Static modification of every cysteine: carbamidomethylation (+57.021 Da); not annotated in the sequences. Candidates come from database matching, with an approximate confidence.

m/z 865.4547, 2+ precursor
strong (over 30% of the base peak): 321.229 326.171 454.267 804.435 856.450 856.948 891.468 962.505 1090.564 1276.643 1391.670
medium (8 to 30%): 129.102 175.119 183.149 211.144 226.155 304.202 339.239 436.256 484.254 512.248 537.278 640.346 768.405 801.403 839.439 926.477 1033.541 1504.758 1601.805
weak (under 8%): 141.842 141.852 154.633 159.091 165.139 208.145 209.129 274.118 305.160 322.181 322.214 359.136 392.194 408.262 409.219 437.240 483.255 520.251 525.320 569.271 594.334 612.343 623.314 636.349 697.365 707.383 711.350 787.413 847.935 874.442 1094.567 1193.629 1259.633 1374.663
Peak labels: [(175.119, "y1 +R"), (409.219, "y3 +SF"), (537.278, "y4 +Q"), (636.349, "y5 +V"), (707.383, "y6 +A"), (804.435, "y7 +P"), (891.468, "y8 +S"), (962.505, "y9 +A"), (1033.541, "y10 +A"), (1090.564, "y11 +G"), (1276.643, "y12 +W"), (1391.670, "y13 +D"), (1504.758, "y14 +I"), (1601.805, "y15 +P"), (801.403, "y15++"), (226.155, "b2 +KP"), (339.239, "b3 +I"), (454.267, "b4 +D"), (640.346, "b5 +W"), (697.365, "b6 +G"), (768.405, "b7 +A"), (839.439, "b8 +A"), (926.477, "b9 +S"), (1094.567, "b11 +PA"), (1193.629, "b12 +V"), (305.160, "y2-NH3"), (392.194, "y3-NH3"), (520.251, "y4-NH3"), (787.413, "y7-NH3"), (874.442, "y8-NH3"), (208.145, "b2-H2O"), (209.129, "b2-NH3"), (321.229, "b3-H2O"), (322.214, "b3-NH3"), (436.256, "b4-H2O"), (437.240, "b4-NH3"), (623.314, "b5-NH3"), (856.450, "precursor-H2O++"), (856.948, "precursor-NH3++"), (183.149, "int(PI-CO)"), (211.144, "int(PI)"), (326.171, "int(PID)"), (359.136, "int(DWG)"), (483.255, "int(PAVQS)"), (512.248, "int(PIDW)"), (569.271, "int(PIDWG)"), (159.091, "W immonium")]
Shortlist:
1. KPIDWGAASPAVQSFR [confident]
Mass error: +0.1 ppm; Matched intensity: 93%; Cleavages seen: 14 of 15; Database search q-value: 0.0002; From protein: Gamma-crystallin S (CRYGS, P22914); Neutral mass: 1728.895 Da

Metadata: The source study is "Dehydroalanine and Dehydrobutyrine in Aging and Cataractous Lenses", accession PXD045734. The sample was sourced from Homo sapiens. The sample: material: lens fiber cells; extract: urea-insoluble fraction. For digestion, trypsin was used. Instrument: Q Exactive, HCD.